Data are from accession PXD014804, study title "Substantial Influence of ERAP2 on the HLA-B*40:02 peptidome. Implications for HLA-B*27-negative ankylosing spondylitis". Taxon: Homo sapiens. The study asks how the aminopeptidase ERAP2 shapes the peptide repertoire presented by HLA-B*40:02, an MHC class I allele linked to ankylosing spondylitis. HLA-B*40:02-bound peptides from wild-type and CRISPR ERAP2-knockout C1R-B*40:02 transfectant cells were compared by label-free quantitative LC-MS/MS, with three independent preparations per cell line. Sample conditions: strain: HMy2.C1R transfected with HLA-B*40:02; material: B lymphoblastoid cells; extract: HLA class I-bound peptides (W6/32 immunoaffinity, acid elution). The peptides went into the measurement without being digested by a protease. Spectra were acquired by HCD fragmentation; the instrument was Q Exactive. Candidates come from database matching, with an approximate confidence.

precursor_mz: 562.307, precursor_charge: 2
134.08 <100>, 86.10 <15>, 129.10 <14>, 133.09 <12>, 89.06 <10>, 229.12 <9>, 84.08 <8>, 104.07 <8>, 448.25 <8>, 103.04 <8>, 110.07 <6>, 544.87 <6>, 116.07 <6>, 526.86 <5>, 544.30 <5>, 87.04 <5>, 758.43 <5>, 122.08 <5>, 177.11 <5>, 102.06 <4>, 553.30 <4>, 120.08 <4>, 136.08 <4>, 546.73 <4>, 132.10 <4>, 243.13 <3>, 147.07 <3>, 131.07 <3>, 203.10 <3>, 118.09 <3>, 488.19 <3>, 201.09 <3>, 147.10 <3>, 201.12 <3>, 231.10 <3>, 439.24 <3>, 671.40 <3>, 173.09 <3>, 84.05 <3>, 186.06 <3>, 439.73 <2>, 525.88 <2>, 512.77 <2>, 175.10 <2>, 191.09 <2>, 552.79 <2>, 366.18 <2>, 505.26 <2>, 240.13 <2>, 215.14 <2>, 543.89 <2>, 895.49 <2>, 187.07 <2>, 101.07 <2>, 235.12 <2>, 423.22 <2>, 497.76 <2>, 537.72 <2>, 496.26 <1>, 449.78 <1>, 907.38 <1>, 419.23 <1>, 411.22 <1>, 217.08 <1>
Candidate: VEHSHVRFL [99%]
Mods: none; Formula: C51H78N16O13; Share of listed intensity explained: 23%; Backbone bonds with an ion: 6 of 8; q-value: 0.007; Residues whose order the peaks leave open: H5-R7
Peak annotations: 132.10 y1; 671.40 y5; 758.43 y6; 895.49 y7; 448.25 y7^2; 512.77 y8^2; 229.12 b2; 366.18 b3; 423.22 b7^2; 439.24 y7-18^2; 439.73 y7-17^2; 201.12 a2; 553.30 precursor-18^2; 84.05 imm. E-18; 86.10 imm. L/I; 102.06 imm. E; 110.07 imm. H; 120.08 imm. F